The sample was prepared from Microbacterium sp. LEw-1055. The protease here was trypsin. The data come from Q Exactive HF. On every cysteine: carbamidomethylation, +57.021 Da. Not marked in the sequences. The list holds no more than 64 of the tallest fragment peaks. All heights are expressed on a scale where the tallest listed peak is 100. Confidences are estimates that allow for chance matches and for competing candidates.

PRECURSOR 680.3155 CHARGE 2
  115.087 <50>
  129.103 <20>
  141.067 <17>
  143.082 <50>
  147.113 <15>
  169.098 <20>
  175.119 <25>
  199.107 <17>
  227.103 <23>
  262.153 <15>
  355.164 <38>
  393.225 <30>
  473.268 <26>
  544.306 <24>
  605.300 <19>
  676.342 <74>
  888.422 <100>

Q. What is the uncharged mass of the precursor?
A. Subtract 1.00728 from the m/z and multiply the result by 2: 1358.616 Da.

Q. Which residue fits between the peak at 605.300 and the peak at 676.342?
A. Gap: 71.042 | Match: alanine (A) | Residue mass: 71.037

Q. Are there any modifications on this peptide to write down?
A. No.

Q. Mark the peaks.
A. 175.119: y1 +R, 393.225: y3 +FA, 605.300: y5 +PD, 676.342: y6 +A, 888.422: y8 +PD, 143.082: b2 +AA, 115.087: a2, 169.098: internal AP

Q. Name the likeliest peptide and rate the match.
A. AAVDDPDAPDFAR (confidence 99%)

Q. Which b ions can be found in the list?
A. b2.

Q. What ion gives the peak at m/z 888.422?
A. m/z 888.422, ion y8, the last 8 residues (PDAPDFAR), charge 1+.